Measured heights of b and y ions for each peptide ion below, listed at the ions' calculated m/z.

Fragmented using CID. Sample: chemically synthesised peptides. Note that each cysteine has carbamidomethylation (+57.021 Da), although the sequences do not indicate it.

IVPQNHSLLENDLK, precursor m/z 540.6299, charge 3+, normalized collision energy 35
213.16 100 b2
260.20 13 y2
309.66 1 y5^2+
310.21 1 b3
345.19 1 b6^2+
366.20 2 y6^2+
375.22 1 y3
388.71 1 b7^2+
422.74 1 y7^2+
438.27 1 b4
445.25 6 b8^2+
466.26 1 y8^2+
489.27 2 y4
501.79 6 b9^2+
552.31 1 b5
566.31 3 b10^2+
591.81 4 y10^2+
618.31 5 y5
623.33 1 b11^2+
655.84 4 y11^2+
689.37 1 b6
731.39 7 y6
737.39 1 b13^2+
753.90 9 y13^2+
776.40 1 b7
844.48 2 y7
889.49 1 b8
931.51 1 y8
1002.57 1 b9
1068.57 1 y9
1182.61 1 y10

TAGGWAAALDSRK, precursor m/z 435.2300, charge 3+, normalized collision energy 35
147.11 1 y1
152.11 1 y2^2+
173.09 8 b2
195.63 1 y3^2+
230.11 1 b3
253.14 1 y4^2+
287.14 1 b4
303.21 1 y2
309.68 1 y5^2+
345.20 1 y6^2+
380.72 1 y7^2+
390.25 1 y3
416.24 3 y8^2+
473.21 1 b5
505.27 1 y4
509.28 1 y9^2+
537.79 2 y10^2+
566.30 100 y11^2+
579.29 1 b12^2+
601.82 9 y12^2+
615.29 1 b7
618.36 1 y5
686.33 1 b8
689.39 1 y6
760.43 1 y7
799.41 1 b9
831.47 1 y8
914.44 1 b10

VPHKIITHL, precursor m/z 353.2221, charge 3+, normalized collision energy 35
132.10 4 y1
197.13 4 b2
231.64 2 b4^2+
242.15 1 y4^2+
269.16 2 y2
288.19 19 b5^2+
298.69 5 y5^2+
334.19 23 b3
344.73 26 b6^2+
362.74 4 y6^2+
370.21 3 y3
395.25 1 b7^2+
431.27 24 y7^2+
463.78 15 b8^2+
479.80 100 y8^2+
483.29 4 y4
575.37 1 b5
596.38 2 y5
688.45 1 b6
724.47 1 y6

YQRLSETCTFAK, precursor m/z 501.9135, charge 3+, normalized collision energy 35
147.11 3 y1
183.11 1 y3^2+
218.15 3 y2
224.62 1 b3^2+
281.16 4 b4^2+
292.13 15 b2
313.65 7 y5^2+
324.68 15 b5^2+
364.18 26 y6^2+
365.22 14 y3
389.20 21 b6^2+
428.70 12 y7^2+
439.72 25 b7^2+
448.23 13 b3
466.27 32 y4
472.21 7 y8^2+
519.74 7 b8^2+
528.76 3 y9^2+
561.31 11 b4
570.26 3 b9^2+
606.81 100 y10^2+
626.30 47 y5
643.80 7 b10^2+
648.35 11 b5
670.84 58 y11^2+
679.31 8 b11^2+
727.34 41 y6
777.39 18 b6
856.39 27 y7
878.44 3 b7
943.42 6 y8
1038.47 1 b8
1056.50 1 y9
1139.52 1 b9

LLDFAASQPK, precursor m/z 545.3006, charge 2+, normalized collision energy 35
227.18 20 b2
244.17 19 y2
301.17 1 y6^2+
342.20 18 b3
372.22 11 y3
432.22 2 y8^2+
459.26 25 y4
488.76 2 y9^2+
489.27 12 b4
530.29 39 y5
560.31 16 b5
601.33 35 y6
631.34 16 b6
718.38 10 b7
748.40 24 y7
846.44 28 b8
863.43 100 y8
943.49 1 b9
976.51 3 y9

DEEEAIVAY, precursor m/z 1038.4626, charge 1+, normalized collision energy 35
352.19 1 y3
374.12 2 b3
465.27 1 y4
503.16 2 b4
536.31 1 y5
574.20 10 b5
665.35 1 y6
687.28 38 b6
786.35 70 b7
794.39 1 y7
857.39 100 b8
923.44 1 y8

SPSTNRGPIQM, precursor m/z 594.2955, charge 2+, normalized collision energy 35
185.09 3 b2
272.12 2 b3
278.12 11 y2
322.16 1 b6^2+
351.19 2 y6^2+
373.17 2 b4
391.20 3 y3
399.20 4 b8^2+
408.21 7 y7^2+
455.74 15 b9^2+
487.21 5 b5
488.25 14 y4
502.25 15 y9^2+
519.77 100 b10^2+
545.28 13 y5
550.78 7 y10^2+
643.32 12 b6
700.34 8 b7
701.38 7 y6
797.39 4 b8
815.42 7 y7
910.47 55 b9
916.47 5 y8
1003.50 8 y9
1038.53 3 b10

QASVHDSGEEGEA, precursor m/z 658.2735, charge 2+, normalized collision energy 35
276.12 7 y3
405.16 20 y4
515.21 8 y10^2+
523.26 4 b5
534.20 3 y5
549.23 8 b11^2+
591.23 15 y6
613.75 100 b12^2+
678.26 2 y7
782.34 7 b8
793.28 10 y8
911.39 16 b9
930.34 4 y9
1040.43 8 b10
1097.45 5 b11
1116.44 16 y11

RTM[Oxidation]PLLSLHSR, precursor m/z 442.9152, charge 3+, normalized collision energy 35
175.12 22 y1
200.11 20 y3^2+
203.10 6 b3^2+
251.63 15 b4^2+
256.65 12 y4^2+
258.16 5 b2
262.15 22 y2
300.17 25 y5^2+
308.17 40 b5^2+
356.71 21 y6^2+
364.71 17 b6^2+
399.21 81 y3
405.19 100 b3
408.23 23 b7^2+
413.25 9 y7^2+
461.78 6 y8^2+
464.77 7 b8^2+
502.24 16 b4
512.29 34 y4
533.30 20 b9^2+
535.29 6 y9^2+
576.81 18 b10^2+
585.82 13 y10^2+
599.33 98 y5
615.33 37 b5
712.41 63 y6
728.41 17 b6
815.44 10 b7
825.49 3 y7
922.55 1 y8
928.53 4 b8
1069.58 1 y9

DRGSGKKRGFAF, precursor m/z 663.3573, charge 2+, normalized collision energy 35
237.12 1 y2
272.14 2 b2
301.16 1 b6^2+
329.16 1 b3
365.20 1 b7^2+
384.19 1 y3
416.19 1 b4
427.26 1 y7^2+
441.21 1 y4
443.25 4 b8^2+
455.77 1 y8^2+
471.77 1 b9^2+
473.21 1 b5
499.28 1 y9^2+
527.79 2 y10^2+
545.30 2 b10^2+
580.82 12 b11^2+
597.31 14 y5
601.31 2 b6
605.84 100 y11^2+
725.41 2 y6
729.40 1 b7
853.50 1 y7
885.50 1 b8
910.53 1 y8
997.56 1 y9
1054.58 8 y10

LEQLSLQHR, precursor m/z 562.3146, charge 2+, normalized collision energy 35
175.12 5 y1
243.13 11 b2
277.16 2 y4^2+
312.18 17 y2
320.68 1 y5^2+
371.19 22 b3
377.22 1 y6^2+
440.24 26 y3
441.25 39 y7^2+
475.26 2 b8^2+
484.28 12 b4
505.77 20 y8^2+
553.32 100 y4
571.31 4 b5
640.35 67 y5
684.39 6 b6
753.44 36 y6
812.45 4 b7
881.50 20 y7
949.51 8 b8
1010.54 1 y8